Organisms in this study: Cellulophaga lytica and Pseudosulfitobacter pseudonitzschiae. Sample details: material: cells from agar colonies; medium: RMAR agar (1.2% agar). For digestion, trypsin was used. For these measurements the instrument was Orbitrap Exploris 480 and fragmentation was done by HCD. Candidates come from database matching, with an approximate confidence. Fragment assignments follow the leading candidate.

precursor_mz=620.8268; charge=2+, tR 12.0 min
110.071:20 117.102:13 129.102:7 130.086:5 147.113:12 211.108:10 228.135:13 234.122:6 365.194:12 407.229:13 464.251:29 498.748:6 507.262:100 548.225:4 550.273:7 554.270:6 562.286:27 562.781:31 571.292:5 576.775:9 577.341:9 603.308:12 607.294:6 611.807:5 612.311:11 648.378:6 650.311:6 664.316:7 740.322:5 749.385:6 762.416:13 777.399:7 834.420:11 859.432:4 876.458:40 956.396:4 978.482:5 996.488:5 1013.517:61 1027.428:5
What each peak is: y(1) +K at 147.113, y(3) +PY at 407.229, y(4) +G at 464.251, y(5) +L at 577.341, y(6) +A at 648.378, y(7) +N at 762.416, y(8) +N at 876.458, y(9) +H at 1013.517, y(9)^2 at 507.262, y(10)^2 +Q at 571.292, b(2) +VQ at 228.135, b(3) +H at 365.194, b(6) +NNA at 664.316, b(7) +L at 777.399, b(8) +G at 834.420, y(1)-H2O at 129.102, y(1)-NH3 at 130.086, y(8)-NH3 at 859.432, y(9)-NH3 at 996.488, y(9)-NH3^2 at 498.748, y(10)-NH3^2 at 562.781, b(2)-NH3 at 211.108, precursor-NH3^2 at 612.311, H immonium at 110.071
Match: VQHNNALGPYK
Probability correct: 99%
PTMs: none
Theoretical neutral mass: 1239.6360 Da
Mass error: +2.4 ppm
Intensity explained: 78%
Backbone bonds with an ion: 9 of 10
Protein match: Glutamate dehydrogenase (Celly_1161, F0RFP1)
Position in protein: 66-76
Neutral mass: 1239.639 Da
Order not shown by the fragments: P9-Y10